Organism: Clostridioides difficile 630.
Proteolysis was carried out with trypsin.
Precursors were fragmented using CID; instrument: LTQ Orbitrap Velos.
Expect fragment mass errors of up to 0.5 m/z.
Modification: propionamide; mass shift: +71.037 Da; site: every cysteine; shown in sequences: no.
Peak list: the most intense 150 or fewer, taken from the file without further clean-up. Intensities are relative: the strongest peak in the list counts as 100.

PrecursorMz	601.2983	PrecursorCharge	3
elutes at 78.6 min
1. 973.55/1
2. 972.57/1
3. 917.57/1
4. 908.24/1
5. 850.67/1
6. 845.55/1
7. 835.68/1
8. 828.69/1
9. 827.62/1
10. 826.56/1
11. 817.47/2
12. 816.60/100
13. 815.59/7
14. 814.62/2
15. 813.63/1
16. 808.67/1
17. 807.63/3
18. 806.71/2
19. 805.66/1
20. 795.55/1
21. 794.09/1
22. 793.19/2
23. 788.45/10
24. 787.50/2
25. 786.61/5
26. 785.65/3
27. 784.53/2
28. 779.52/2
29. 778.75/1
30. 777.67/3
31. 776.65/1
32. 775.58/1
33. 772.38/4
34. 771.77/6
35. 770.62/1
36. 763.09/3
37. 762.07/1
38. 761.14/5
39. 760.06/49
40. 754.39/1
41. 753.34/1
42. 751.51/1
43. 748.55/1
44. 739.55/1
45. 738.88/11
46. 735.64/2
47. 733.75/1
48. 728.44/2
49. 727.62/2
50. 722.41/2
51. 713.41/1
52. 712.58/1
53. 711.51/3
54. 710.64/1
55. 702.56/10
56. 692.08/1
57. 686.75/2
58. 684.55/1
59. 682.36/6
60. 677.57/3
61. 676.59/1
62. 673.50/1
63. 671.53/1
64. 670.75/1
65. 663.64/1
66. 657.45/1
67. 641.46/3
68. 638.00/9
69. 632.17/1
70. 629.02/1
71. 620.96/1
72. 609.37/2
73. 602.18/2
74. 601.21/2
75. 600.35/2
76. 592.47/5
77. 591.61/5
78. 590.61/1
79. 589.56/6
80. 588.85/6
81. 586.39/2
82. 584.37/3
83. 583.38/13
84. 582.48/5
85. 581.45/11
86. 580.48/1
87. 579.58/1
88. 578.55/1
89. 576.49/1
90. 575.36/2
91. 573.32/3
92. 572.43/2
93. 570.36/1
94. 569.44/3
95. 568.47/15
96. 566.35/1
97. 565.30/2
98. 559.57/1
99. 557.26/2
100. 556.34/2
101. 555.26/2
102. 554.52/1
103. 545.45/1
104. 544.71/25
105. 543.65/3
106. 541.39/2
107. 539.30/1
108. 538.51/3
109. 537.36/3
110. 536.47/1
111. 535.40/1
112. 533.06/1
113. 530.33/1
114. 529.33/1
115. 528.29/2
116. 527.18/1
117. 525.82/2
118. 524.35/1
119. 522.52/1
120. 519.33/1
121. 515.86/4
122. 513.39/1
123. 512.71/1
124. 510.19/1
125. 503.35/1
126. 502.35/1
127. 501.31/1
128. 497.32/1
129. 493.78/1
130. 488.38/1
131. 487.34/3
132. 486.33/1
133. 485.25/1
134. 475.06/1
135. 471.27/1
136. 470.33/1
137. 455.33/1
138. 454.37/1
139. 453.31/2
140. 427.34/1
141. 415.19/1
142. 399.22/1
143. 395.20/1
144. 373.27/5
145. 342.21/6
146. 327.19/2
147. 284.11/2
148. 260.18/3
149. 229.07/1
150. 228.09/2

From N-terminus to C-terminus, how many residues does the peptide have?
It contains 15 residues.

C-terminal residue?
Lysine, i.e. K.

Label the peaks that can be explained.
[(260.18, "y2+"), (788.45, "y6+"), (515.86, "y8++"), (581.45, "y9++"), (638.00, "y10++"), (702.56, "y11++"), (760.06, "y12++"), (816.60, "y13++"), (544.71, "y13+++"), (284.11, "b3+"), (772.38, "b7+")]

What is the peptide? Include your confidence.
1. GILDEIMNQEHFDIK (99%)

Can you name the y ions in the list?
y2, y6, y8, y9, y10, y11, y12 and y13.

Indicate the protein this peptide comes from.
Sulfatase (CD630_02120, Q18CV3), residues 2 to 16.

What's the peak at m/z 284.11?
At m/z 284.11 the ion is b3+, which denotes the first 3 residues (GIL), charge 1+.